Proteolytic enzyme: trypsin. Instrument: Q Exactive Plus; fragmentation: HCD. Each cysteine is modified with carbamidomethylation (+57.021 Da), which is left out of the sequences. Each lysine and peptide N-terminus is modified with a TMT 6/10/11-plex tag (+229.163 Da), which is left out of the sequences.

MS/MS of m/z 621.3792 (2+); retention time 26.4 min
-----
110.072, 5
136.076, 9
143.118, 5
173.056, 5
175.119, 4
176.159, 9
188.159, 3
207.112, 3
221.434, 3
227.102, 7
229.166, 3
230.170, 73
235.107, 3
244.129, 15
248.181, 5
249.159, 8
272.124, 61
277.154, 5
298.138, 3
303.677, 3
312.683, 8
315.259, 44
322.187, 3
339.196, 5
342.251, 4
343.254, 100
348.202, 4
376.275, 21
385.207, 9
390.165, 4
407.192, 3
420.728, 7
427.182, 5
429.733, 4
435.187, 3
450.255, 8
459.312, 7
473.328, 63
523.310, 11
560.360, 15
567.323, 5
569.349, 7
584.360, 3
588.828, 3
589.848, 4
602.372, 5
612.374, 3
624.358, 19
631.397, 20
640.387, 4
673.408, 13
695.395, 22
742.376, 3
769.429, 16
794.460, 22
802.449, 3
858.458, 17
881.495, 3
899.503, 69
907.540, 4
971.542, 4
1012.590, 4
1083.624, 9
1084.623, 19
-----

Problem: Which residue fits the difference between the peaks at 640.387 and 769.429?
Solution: Difference 129.042, in line with glutamate (E) (residue mass 129.043).

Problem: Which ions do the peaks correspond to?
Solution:
227.102	int PE
230.170	whole tag
298.138	int PEA
315.259	a1
343.254	b1
376.275	y1
427.182	int PEAE
450.255	y6++
473.328	y2
569.349	b3
584.360	y3-H2O
602.372	y3
612.374	precursor-H2O++
640.387	b4
673.408	y4
769.429	b5
802.449	y5
881.495	y6-H2O
899.503	y6

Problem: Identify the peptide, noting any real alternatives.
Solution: LPEAEPK (very high, 99%)